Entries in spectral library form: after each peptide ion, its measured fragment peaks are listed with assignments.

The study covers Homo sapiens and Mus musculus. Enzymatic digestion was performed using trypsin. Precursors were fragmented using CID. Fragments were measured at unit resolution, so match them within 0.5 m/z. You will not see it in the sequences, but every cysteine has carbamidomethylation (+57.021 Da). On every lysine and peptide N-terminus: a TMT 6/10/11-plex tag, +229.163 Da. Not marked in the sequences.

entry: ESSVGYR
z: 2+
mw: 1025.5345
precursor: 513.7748
moz: [492.4, 504.9, 689.3, 852.6, 869.3, 668.3, 632.3, 870.4, 871.2, 872.3, 359.1, 175.1, 868.3, 824.4, 378.1, 498.8, 482.5, 533.1, 230.2, 669.4, 797.5, 331.1, 507.8, 496.2, 495.4, 321.1, 581.2, 494.1, 446.1, 690.5, 158.1, 481.5, 491.3, 873.3, 680.2, 614.3, 633.3, 501.8, 604.2, 474.7]
relInt: [100, 100, 69, 57, 41, 36, 33, 30, 28, 26, 23, 23, 21, 19, 18, 17, 17, 17, 16, 14, 14, 12, 12, 11, 10, 10, 9, 9, 9, 8, 8, 8, 8, 8, 7, 7, 6, 6, 6, 6]
ion: [null, "parent-H2O++", "b5", null, null, "y6", "b4", null, null, null, "b1", "y1", null, null, "y3-NH3", null, null, "b3", null, "y6 iso1", null, "a1", null, null, null, "y2-NH3", "y5", "y4", "b2", null, "y1-NH3", null, null, null, null, "b4-H2O", "b4 iso1", null, null, null]
Confidence: 99%

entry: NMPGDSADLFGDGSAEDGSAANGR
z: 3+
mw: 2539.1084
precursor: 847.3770
moz: [835.8, 1278.2, 824.0, 1277.3, 632.1, 876.2, 1098.0, 475.0, 747.2, 1053.7, 824.9, 1017.3, 346.0, 417.2, 1130.3, 488.1, 1131.2, 1027.0, 639.7, 947.2, 1018.9, 1098.8, 1018.2, 829.5, 575.4, 798.2, 633.1, 754.3, 877.2, 1279.2, 948.4, 830.4, 859.5, 797.2, 897.7, 566.2, 1132.1, 1263.2, 788.9, 983.6]
relInt: [100, 50, 46, 36, 34, 34, 33, 33, 29, 29, 28, 26, 25, 25, 24, 23, 22, 21, 20, 19, 18, 18, 17, 17, 15, 15, 15, 15, 14, 14, 13, 13, 13, 13, 13, 12, 12, 12, 12, 11]
ion: [null, null, "b15-H2O++", "b10", "y7", "y9", "b21++", "b2", "y8", null, null, "b8", "y3", "y4", "b9", "y5", "b9 iso1", "b19++", null, "y10", null, null, "b8 iso1", null, null, null, "y7 iso1", null, "y9 iso1", null, null, null, null, "b14++", "b16++", null, null, "y14", null, "b18++"]
Confidence: 99%

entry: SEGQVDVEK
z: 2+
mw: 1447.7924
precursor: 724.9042
moz: [693.0, 845.2, 604.3, 716.4, 906.3, 706.7, 543.2, 905.3, 846.2, 715.6, 376.2, 230.1, 1073.5, 631.1, 1291.4, 1292.4, 1293.5, 1106.3, 544.2, 661.3, 605.3, 1294.5, 414.2, 1290.4, 446.1, 697.5, 504.9, 698.6, 707.6, 1003.6, 713.0, 702.6, 1091.5, 890.3, 797.2, 709.0, 944.6, 675.8, 1219.4, 1132.5]
relInt: [100, 98, 96, 82, 68, 55, 53, 52, 50, 47, 46, 42, 38, 36, 34, 31, 30, 30, 29, 29, 27, 26, 25, 24, 21, 20, 19, 19, 18, 18, 17, 17, 17, 17, 17, 17, 17, 16, 15, 14]
ion: [null, "b6", "y3", null, null, null, null, null, "b6 iso1", "parent-H2O++", "y1", null, "b8", "b4", null, null, null, null, null, null, "y3 iso1", null, null, null, "b2", null, "y2", null, null, "y7", null, null, null, null, null, null, "b7", null, null, "y8"]
Confidence: 99%

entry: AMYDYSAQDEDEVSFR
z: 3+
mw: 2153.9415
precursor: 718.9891
moz: [874.6, 409.1, 824.7, 710.5, 918.0, 507.4, 996.2, 982.5, 873.3, 707.2, 508.4, 322.2, 909.1, 960.3, 410.4, 516.7, 598.2, 693.2, 562.6, 997.2, 701.1, 692.4, 702.6, 471.5, 687.9, 961.5, 713.3, 580.4, 752.2, 704.6, 708.0, 1124.2, 1031.3, 376.3, 1125.3, 881.4, 799.8, 1160.3, 882.3, 1000.9]
relInt: [100, 53, 39, 30, 29, 28, 19, 18, 18, 15, 13, 12, 11, 11, 11, 11, 11, 11, 10, 10, 10, 10, 9, 9, 8, 8, 8, 8, 8, 7, 7, 6, 6, 6, 6, 6, 6, 6, 6, 6]
ion: [null, "y3", "b12++", "b4", null, null, "y8", null, "b5", null, null, "y2", null, "b6", null, null, "y10++", "b10-H2O++ or b4-NH3", "y9++", "y8 iso1", null, null, "b10++", null, null, null, "parent-H2O+++", "b8++", "y6", null, null, "y9", "b7", null, null, "y7", null, null, null, null]
Confidence: 99%

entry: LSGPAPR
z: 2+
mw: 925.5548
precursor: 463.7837
moz: [655.4, 584.2, 255.1, 769.3, 230.1, 772.5, 770.3, 343.2, 771.3, 560.8, 627.2, 454.7, 768.3, 487.1, 697.3, 430.1, 315.3, 445.6, 365.5, 440.4, 497.1, 175.1, 457.7, 481.7, 272.0, 442.6, 448.7, 752.2, 212.1, 585.3, 158.0, 140.2, 435.0, 366.7, 708.3, 428.1, 546.6, 520.1, 397.2, 654.5]
relInt: [100, 45, 36, 29, 25, 25, 24, 22, 22, 22, 20, 20, 16, 15, 14, 12, 12, 12, 11, 11, 10, 10, 8, 8, 7, 7, 7, 6, 6, 6, 6, 5, 5, 4, 4, 4, 4, 3, 3, 3]
ion: ["b5", "y6", "y2-NH3", null, null, null, null, "b1 or y3", null, null, null, "parent-H2O++", null, "b3", null, "b2", "a1", null, null, "y4", "y5", "y1", null, null, "y2", null, null, "b6", null, "y6 iso1", "y1-NH3", null, null, null, null, null, null, null, null, null]
Confidence: 95%

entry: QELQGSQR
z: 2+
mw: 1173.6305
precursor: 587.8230
moz: [579.1, 487.1, 688.3, 728.4, 817.3, 1017.3, 1019.3, 1000.4, 1018.3, 1020.4, 569.8, 358.1, 600.2, 872.3, 785.3, 945.4, 1016.4, 488.3, 447.1, 563.8, 575.2, 689.5, 230.2, 1001.4, 572.4, 459.2, 430.1, 330.1, 818.3, 561.7, 558.1, 566.9, 1021.3, 786.2, 983.3, 873.5, 982.4, 854.4, 175.1, 601.4]
relInt: [100, 72, 66, 54, 36, 35, 32, 31, 31, 27, 27, 26, 26, 24, 20, 19, 17, 15, 15, 14, 14, 14, 13, 11, 11, 11, 11, 10, 10, 9, 9, 9, 8, 8, 7, 7, 7, 7, 7, 6]
ion: ["parent-H2O++", "b2", "y6", "b4", "y7", null, null, "b7", null, null, null, "b1", "b3", "b6", "b5", null, null, null, "y4", null, "y5", null, null, "b7 iso1", null, "a2", "y4-NH3", "a1", "y7 iso1", null, "y5-NH3", null, null, "b5 iso1", "b7-NH3", "b6 iso1", "b7-H2O", "b6-H2O", "y1", "b3 iso1"]
Confidence: 99%